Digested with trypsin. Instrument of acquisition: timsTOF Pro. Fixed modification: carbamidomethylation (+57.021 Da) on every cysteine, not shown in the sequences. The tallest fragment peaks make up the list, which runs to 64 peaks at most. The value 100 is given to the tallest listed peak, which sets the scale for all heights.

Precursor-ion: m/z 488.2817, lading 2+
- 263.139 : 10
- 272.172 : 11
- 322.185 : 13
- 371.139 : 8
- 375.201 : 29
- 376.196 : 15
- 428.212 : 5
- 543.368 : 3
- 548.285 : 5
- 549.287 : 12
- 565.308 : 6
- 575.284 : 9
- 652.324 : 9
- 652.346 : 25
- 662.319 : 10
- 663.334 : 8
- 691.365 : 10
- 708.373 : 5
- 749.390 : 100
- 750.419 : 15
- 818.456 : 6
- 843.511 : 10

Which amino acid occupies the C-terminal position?
Arginine, i.e. R.

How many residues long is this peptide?
Number of residues: 8.

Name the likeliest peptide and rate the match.
ILPSKDFR, probability 0.99

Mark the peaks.
- y2, 322.19
- y6 2+, 375.20
- int. PSKD, 428.21
- y4-NH3, 548.29
- y4, 565.31
- int. PSKDF, 575.28
- y5, 652.35
- y6, 749.39

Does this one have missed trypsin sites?
1 in total, after K5.